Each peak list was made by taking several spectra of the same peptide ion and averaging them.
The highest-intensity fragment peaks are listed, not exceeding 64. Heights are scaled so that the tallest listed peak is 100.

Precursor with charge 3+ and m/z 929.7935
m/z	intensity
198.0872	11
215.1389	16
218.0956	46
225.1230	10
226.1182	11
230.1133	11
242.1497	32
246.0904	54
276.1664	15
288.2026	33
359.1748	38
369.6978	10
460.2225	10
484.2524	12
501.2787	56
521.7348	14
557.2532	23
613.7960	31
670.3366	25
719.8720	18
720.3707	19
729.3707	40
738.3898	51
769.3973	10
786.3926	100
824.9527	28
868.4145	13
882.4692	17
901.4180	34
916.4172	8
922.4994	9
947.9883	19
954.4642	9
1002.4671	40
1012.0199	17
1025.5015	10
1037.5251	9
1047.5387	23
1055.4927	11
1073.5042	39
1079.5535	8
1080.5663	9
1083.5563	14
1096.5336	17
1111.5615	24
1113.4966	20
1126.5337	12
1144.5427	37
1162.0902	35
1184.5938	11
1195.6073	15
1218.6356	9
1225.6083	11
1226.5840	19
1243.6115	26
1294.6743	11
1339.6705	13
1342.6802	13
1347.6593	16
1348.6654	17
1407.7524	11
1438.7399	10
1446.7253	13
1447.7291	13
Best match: LQMQQLQQN[+0.9840]N[+0.9840]IVYFDLDKYDIR (probable)
Modified residues: deamidation on N9 and deamidation on N10
Share of listed intensity explained: 12%
Bonds covered: 7 of 21
Protein: Peptidoglycan-associated lipoprotein (pal, P0A912)
Protein positions: 60-81
Fragment assignments: 288.2026 y2; 242.1497 b2; 1348.6654 y10 isotope; 1347.6593 y10; 1447.7291 y11 isotope; 1446.7253 y11; 1184.5938 y9; 225.1230 b2-17; 922.4994 y7; 1037.5251 y8

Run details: Species sampled: Escherichia coli. Precursors were fragmented using HCD.